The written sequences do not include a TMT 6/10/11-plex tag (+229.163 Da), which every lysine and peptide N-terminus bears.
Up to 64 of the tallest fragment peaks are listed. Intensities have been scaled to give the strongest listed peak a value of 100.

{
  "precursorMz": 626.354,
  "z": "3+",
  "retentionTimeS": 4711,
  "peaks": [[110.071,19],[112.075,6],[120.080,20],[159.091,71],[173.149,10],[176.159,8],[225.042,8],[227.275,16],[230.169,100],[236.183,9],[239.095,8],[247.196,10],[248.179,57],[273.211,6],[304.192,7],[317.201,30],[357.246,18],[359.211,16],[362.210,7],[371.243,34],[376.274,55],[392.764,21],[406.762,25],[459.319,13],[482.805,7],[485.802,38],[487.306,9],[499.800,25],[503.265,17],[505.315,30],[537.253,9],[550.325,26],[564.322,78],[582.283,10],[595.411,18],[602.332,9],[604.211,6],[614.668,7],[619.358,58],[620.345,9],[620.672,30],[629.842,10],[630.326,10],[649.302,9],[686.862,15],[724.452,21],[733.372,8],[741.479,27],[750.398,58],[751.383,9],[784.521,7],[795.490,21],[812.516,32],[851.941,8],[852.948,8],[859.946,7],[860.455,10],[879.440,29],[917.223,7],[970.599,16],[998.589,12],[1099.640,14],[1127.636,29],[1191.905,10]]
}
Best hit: RILEAWEMNEK (confidence 99%)
Intensity explained: 64% | Bond coverage: 7 of 10 | From protein: Serine/threonine-protein phosphatase 6 regulatory subunit 3 (PPP6R3, Q5H9R7) | Residues: 436-446 | Protein's organism: Homo sapiens | Order not shown by the fragments: R1-E4
Annotation:
- 230.169: whole tag
- 564.322: b7^2+
- 159.091: W immonium
- 619.358: y3
- 750.398: y4
- 376.274: y1
- 371.243: b4^2+
- 812.516: b5
- 505.315: y2
- 620.672: parent-NH3^3+
- 879.440: y5
- 1127.636: b7
- 741.479: b4
- 499.800: b6^2+
- 406.762: b5^2+
- 795.490: b5-NH3
- 724.452: b4-NH3
- 595.411: b3-NH3
- 970.599: a6
- 686.862: b9^2+
- 1099.640: a7
- 998.589: b6
- 629.842: b8^2+
- 620.345: parent-H2O^3+
- 487.306: y2-H2O
- 602.332: y3-NH3
- 751.383: b10^2+
- 733.372: y4-NH3
- 784.521: a5

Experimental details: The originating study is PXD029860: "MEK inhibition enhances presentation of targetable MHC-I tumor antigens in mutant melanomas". Organism(s): Homo sapiens. MHC-I peptide immunoprecipitation from melanoma cell lines treated with MEK inhibitors (binimetinib or trametinib), multiplexed quantitative LC-MS/MS on Orbitrap Q Exactive HF-X or Orbitrap Exploris 480. The sample: strain: SK-MEL-28; material: melanoma cells. The proteins had been digested by trypsin. Fragment spectra were generated by HCD and measured on Orbitrap Exploris 480.